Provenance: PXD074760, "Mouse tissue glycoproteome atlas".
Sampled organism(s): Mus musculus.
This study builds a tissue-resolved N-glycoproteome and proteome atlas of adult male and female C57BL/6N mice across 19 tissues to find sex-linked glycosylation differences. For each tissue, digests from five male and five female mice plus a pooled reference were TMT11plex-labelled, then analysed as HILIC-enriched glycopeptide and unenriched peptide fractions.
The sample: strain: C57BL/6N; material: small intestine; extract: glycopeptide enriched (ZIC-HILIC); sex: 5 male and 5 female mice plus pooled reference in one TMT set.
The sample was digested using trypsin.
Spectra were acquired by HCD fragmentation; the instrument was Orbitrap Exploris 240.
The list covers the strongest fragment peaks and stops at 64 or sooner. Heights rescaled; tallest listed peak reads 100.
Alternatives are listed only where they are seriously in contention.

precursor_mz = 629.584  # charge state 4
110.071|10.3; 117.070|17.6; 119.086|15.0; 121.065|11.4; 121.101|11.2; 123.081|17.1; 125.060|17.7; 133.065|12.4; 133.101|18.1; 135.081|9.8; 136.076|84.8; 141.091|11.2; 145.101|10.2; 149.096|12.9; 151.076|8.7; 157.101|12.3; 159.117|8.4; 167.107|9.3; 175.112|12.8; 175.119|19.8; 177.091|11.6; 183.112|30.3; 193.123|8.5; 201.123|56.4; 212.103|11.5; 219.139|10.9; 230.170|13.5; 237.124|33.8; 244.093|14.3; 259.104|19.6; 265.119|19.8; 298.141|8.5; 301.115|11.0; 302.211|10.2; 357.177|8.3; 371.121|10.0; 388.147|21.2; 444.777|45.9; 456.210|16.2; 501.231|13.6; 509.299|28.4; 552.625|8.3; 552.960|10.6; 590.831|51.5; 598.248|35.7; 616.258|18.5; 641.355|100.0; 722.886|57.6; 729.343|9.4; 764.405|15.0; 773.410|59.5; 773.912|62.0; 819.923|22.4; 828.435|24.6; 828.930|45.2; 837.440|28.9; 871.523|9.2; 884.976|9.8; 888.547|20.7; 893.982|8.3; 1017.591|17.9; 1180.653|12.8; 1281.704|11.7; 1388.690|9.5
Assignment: EVSGNELIQTYTYEGVEAK(tmt)R 99%
Formula: C107[13C]4H176N27[15N]O38 | Theoretical neutral mass: 2514.2805 Da | Matched intensity: 72% | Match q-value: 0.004 | Precursor neutral mass: 2514.307 Da | Order not fixed by the main ion series: E1-E6, G15-E17, A18-K19
Identified fragments: 175.119: y(1), 302.211: y(3) 2+, 888.547: y(6), 444.777: y(6) 2+, 1017.591: y(7), 509.299: y(7) 2+, 1180.653: y(8), 590.831: y(8) 2+, 1281.704: y(9), 641.355: y(9) 2+, 722.886: y(10) 2+, 773.410: y(11) 2+, 837.440: y(12) 2+, 893.982: y(13) 2+, 616.258: b(6), 729.343: b(7), 871.523: y(6)-NH3, 764.405: y(11)-H2O 2+, 828.435: y(12)-H2O 2+, 828.930: y(12)-NH3 2+, 884.976: y(13)-H2O 2+, 298.141: b(3)-H2O, 598.248: b(6)-H2O, 201.123: a(2), 237.124: internal TY-CO, 244.093: internal NE, 259.104: internal SGN, 265.119: internal TY, 301.115: internal GNE, 357.177: internal NEL, 388.147: internal SGNE, 136.076: imm(Y), 230.170: tag ion, 773.912: y(11) 2+ isotope